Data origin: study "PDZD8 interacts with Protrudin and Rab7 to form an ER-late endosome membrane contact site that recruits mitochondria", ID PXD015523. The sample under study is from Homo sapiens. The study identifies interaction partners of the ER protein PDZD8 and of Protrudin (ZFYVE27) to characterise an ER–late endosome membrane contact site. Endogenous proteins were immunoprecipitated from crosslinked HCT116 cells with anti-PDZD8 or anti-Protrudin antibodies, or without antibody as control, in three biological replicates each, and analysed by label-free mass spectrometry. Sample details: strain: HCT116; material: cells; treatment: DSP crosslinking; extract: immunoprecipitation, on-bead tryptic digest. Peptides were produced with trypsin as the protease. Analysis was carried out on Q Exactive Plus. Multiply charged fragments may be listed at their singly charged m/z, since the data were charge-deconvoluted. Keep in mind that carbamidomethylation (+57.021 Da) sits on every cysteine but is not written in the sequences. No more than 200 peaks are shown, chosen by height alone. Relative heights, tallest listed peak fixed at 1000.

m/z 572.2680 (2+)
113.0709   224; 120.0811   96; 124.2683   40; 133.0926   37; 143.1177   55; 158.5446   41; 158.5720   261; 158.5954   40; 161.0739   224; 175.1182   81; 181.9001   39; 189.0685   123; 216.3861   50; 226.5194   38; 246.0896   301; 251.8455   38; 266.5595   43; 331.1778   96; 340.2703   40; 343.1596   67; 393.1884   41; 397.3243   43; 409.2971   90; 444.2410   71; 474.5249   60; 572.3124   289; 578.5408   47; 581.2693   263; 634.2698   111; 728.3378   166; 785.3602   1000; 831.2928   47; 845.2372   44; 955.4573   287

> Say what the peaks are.
120.0811 immonium F
161.0739 a2
175.1182 y1
189.0685 b2
246.0896 b3
393.1884 y3
581.2693 y5
728.3378 y6
785.3602 y7
955.4573 y9

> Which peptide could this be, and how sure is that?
{"GMGLGFTSSMR": "99%"}

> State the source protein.
Arginine/serine-rich coiled-coil protein 2 (RSRC2, Q7L4I2), residues 419 to 429.